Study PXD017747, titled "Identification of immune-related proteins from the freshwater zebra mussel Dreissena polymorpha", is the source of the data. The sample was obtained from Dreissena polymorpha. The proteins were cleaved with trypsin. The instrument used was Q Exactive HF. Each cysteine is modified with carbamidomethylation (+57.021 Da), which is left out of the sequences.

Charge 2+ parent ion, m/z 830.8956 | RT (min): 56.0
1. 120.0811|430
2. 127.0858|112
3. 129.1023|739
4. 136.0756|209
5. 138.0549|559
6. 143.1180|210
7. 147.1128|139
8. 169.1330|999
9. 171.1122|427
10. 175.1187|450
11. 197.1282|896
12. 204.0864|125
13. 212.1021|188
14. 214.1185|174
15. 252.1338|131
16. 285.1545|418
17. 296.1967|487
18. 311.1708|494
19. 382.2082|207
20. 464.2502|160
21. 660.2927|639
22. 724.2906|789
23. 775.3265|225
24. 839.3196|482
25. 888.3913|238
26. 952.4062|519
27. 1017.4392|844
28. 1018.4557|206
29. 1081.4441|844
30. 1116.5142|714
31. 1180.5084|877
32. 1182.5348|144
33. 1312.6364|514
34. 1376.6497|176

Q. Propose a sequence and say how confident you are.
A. VANPVVELDGDEM[+15.9949]TR
Estimated confidence: 99%
Competing matches: none found

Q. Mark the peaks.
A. a2 at 143.1180, b2 at 171.1122, y1 at 175.1187, b3 at 285.1545, int. PVV at 296.1967, int. NPV at 311.1708, b4 at 382.2082, b5-17 at 464.2502, y6-64 at 660.2927, y6 at 724.2906, y7 at 839.3196, y8 at 952.4062, y9 at 1081.4441, y10-64 at 1116.5142, y10 at 1180.5084, y12-64 at 1312.6364

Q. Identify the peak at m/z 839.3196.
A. Identity of m/z 839.3196: y7 - the last 7 residues (DGDEMTR), charge 1+.